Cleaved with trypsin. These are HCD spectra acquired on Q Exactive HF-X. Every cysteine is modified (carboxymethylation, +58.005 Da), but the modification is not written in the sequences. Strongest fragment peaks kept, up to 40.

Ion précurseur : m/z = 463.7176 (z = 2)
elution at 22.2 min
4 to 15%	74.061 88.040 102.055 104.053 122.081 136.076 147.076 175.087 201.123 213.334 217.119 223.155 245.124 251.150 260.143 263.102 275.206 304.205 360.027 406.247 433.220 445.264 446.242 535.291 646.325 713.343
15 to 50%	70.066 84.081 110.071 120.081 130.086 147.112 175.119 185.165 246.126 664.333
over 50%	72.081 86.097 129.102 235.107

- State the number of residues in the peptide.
  A total of 7 residues.

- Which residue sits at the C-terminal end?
  The residue is lysine (K).

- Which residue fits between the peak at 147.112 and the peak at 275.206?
  gap=128.094; residue=lysine (K); residue mass=128.095

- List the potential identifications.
  1. DFEEMKK - almost certain, 98%

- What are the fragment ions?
  immonium K-NH3 84.081, a1 88.040, immonium E 102.055, immonium M 104.053, immonium F 120.081, y1-H2O 129.102, y1-NH3 130.086, y1 147.112, a2 235.107, b2 263.102, y2 275.206, y3 406.247, y4 535.291, y5-H2O 646.325, y5 664.333

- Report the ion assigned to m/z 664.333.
  The peak at m/z 664.333 is the ion y5, which here means the last 5 residues (EEMKK), charge 1+.